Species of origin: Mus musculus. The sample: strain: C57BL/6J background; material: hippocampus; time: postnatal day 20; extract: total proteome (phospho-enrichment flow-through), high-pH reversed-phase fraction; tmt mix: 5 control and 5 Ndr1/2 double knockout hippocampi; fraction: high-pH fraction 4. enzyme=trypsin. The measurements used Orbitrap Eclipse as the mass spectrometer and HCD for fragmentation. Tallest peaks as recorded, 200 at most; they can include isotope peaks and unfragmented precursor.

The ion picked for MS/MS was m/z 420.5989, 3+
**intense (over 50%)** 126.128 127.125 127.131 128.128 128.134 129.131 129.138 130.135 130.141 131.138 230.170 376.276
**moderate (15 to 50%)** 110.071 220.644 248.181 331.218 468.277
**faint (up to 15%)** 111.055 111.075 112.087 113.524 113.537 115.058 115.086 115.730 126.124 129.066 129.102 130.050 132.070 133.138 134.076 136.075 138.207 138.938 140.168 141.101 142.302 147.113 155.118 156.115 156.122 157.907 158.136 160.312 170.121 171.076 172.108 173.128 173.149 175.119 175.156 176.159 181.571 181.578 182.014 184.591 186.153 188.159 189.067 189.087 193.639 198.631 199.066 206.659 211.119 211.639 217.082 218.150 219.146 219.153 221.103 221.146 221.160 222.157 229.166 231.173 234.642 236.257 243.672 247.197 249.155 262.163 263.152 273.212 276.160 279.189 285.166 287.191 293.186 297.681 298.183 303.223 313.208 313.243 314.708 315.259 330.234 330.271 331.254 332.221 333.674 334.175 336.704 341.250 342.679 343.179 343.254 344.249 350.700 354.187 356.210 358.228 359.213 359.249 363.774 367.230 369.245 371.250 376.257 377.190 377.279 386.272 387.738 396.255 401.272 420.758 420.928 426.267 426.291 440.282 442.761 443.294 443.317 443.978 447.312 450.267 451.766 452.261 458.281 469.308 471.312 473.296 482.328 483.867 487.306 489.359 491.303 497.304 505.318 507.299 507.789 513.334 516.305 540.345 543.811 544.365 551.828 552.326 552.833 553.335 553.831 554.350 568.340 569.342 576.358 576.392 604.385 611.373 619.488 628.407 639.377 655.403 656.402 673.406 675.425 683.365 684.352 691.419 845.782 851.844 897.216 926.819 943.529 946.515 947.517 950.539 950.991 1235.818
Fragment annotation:
- y1, 376.276
- y2, 491.303
- y3, 604.385
- y4, 675.425
- b1, 386.272
- b1^2, 193.639
- b3^2, 293.186
- b4, 656.402
- b6^2, 442.761
- y1-17, 359.249
- y2-18, 473.296
- b2-17, 497.304
- b2-17^2, 249.155
- b3-17, 568.340
- b4-17, 639.377
- a4, 628.407
- imm. R-17, 112.087
- whole tag, 230.170
- tag reporter, 126.124
- tag reporter, 126.128
- tag reporter, 127.125
- tag reporter, 127.131
- tag reporter, 128.128
- tag reporter, 128.134
- tag reporter, 129.131
- tag reporter, 129.138
- tag reporter, 130.135
- tag reporter, 130.141
- tag reporter, 131.138
- whole tag isotope, 231.173
- y1 isotope, 377.279
- b3-17 isotope, 569.342
First choice: [TMT6plex]-RQAAIDK[TMT6plex]
Confidence: favoured, 80%
Next best: -
Measured neutral mass: 1258.775 Da